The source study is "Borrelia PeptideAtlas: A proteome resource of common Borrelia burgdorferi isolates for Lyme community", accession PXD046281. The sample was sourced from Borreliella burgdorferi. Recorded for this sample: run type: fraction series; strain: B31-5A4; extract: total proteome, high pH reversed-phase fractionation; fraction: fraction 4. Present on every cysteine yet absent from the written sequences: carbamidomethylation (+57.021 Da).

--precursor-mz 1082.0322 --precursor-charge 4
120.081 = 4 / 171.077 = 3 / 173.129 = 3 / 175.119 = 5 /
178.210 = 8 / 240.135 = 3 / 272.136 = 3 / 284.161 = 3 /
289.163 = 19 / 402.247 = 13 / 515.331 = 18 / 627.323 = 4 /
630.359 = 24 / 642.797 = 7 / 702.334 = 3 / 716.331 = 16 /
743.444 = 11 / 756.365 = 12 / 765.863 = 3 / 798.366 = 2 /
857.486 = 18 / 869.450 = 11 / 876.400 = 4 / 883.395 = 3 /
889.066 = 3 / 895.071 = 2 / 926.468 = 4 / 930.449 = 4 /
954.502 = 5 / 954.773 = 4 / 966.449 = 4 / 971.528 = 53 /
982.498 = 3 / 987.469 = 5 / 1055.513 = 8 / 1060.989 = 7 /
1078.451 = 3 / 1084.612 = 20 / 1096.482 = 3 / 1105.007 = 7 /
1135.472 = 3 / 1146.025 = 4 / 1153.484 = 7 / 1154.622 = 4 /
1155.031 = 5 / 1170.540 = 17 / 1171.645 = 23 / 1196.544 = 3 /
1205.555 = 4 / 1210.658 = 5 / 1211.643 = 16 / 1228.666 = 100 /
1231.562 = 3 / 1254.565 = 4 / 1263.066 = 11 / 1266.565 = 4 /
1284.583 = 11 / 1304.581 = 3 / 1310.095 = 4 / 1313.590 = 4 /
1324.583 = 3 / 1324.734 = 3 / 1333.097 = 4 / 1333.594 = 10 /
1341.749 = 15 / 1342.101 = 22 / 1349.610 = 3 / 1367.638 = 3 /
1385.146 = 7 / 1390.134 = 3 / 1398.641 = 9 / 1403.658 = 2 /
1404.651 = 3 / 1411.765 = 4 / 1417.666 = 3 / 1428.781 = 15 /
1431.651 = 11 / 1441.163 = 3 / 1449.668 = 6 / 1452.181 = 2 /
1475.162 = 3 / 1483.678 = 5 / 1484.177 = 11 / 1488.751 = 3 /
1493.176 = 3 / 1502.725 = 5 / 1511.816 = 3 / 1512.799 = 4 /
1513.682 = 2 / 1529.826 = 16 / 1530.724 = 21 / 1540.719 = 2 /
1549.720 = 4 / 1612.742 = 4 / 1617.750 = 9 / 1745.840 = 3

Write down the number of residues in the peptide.
A total of 39 residues.

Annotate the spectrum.
120.081 (imm F) | 175.119 (y1) | 272.136 (y2-17) | 289.163 (y2) | 402.247 (y3) | 515.331 (y4) | 627.323 (b5) | 630.359 (y5) | 642.797 (b11(2+)) | 716.331 (b12(2+)) | 743.444 (y6) | 756.365 (b6) | 765.863 (b13(2+)) | 857.486 (y7) | 869.450 (b7) | 895.071 (b24(3+)) | 926.468 (b8) | 930.449 (b16(2+)) | 954.502 (y8-17) | 966.449 (b26(3+)) | 971.528 (y8) | 987.469 (b17(2+)) | 1055.513 (b9) | 1060.989 (b18(2+)) | 1084.612 (y9) | 1146.025 (b20-18(2+)) | 1154.622 (y10-17) | 1155.031 (b20(2+)) | 1170.540 (b10) | 1171.645 (y10) | 1196.544 (b21-18(2+)) | 1205.555 (b21(2+)) | 1210.658 (y11-18) | 1211.643 (y11-17) | 1228.666 (y11) | 1263.066 (b22(2+)) | 1266.565 (b11-18) | 1284.583 (b11) | 1304.581 (b23-18(2+)) | 1313.590 (b23(2+)) | 1324.734 (y12-17) | 1333.097 (b24-18(2+)) | 1333.594 (b24-17(2+)) | 1341.749 (y12) | 1342.101 (b24(2+)) | 1390.134 (b25-17(2+)) | 1398.641 (b25(2+)) | 1403.658 (a12) | 1404.651 (a12 isotope) | 1411.765 (y13-17) | 1428.781 (y13) | 1431.651 (b12) | 1483.678 (b27-18(2+)) | 1484.177 (b27-17(2+)) | 1502.725 (a13) | 1511.816 (y14-18) | 1512.799 (y14-17) | 1513.682 (b13-17) | 1529.826 (y14) | 1530.724 (b13) | 1540.719 (b28-17(2+)) | 1612.742 (b30-17(2+)) | 1617.750 (b14) | 1745.840 (b15)

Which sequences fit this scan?
NQDRIELGEDNFVSKNNM(ox)STTDTGITSLGSLNNLDLINR
Confidence: 99%
Other contenders: nothing close

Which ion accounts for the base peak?
The signal at m/z 1228.666 is annotated y11: the last 11 residues (GSLNNLDLINR), charge 1+.